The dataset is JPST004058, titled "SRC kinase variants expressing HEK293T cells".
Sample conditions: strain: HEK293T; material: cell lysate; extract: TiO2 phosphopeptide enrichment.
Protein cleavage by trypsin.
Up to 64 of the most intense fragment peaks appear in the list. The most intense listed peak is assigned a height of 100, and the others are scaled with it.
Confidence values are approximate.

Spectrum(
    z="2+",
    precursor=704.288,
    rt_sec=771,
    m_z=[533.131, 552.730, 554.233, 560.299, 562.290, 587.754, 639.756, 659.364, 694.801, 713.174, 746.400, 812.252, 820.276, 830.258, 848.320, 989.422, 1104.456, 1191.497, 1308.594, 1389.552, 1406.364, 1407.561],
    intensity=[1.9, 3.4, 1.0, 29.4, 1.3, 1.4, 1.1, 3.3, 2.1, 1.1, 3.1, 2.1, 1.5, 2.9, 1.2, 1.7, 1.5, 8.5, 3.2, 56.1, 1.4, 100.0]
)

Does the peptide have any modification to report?
Yes, the peptide bears phosphorylation on Y5 and carbamidomethylation on C9.

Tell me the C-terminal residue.
Arginine (R).

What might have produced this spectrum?
ESSDY[+79.9663]SVPC[+57.0215]KR
Match probability: 0.99

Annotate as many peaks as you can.
560.30: y4; 659.36: y5; 746.40: y6; 989.42: y7; 1104.46: y8; 552.73: y8++; 1191.50: y9; 639.76: y10++; 830.26: b7-H2O; 1407.56: precursor; 533.13: SSDY[+79.9663] internal

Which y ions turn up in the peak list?
y4, y5, y6, y7, y8, y9 and y10.

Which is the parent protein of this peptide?
Serine-protein kinase ATM (ATM, Q13315), residues 376 to 386.

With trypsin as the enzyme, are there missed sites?
Yes, 1: after K10.

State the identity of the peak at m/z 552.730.
The m/z 552.730 peak is y8++, meaning the last 8 residues (DYSVPCKR), charge 2+.